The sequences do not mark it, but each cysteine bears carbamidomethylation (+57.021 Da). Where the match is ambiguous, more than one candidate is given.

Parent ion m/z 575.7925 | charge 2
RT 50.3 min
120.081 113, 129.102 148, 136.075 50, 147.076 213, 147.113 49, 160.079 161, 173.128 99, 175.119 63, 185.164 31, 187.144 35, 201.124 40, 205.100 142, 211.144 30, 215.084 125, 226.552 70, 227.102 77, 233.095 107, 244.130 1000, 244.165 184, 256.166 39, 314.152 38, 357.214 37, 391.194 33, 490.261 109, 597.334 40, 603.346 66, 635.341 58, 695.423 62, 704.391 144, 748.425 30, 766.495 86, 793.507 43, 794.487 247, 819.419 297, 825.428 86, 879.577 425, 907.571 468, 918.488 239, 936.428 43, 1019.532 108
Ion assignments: 175.119 = y1+ | 205.100 = a2+ | 215.084 = b2-H2O+ | 233.095 = b2+ | 314.152 = b3-H2O+ | 391.194 = y3+ | 490.261 = y4+ | 603.346 = y5+ | 704.391 = y6+ | 819.419 = y7+ | 918.488 = y8+ | 1019.532 = y9+
Candidates:
1) MTVDTIVSER: 0.99
Chemical formula: C47H83N13O18S; Bond coverage: 8 of 9; From protein: Beta-glucosidase-like glycosyl hydrolase (Ferpe_0440, H9UAN7); Position in protein: 176-185; Order taken from the database: S8-E9

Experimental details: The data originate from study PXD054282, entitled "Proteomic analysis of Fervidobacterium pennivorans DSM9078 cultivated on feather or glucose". The sample was obtained from Fervidobacterium pennivorans DSM 9078. The sample: strain: DSM 9078; genome: CP003260. Enzyme: trypsin. Note that the instrument was Orbitrap Exploris 480.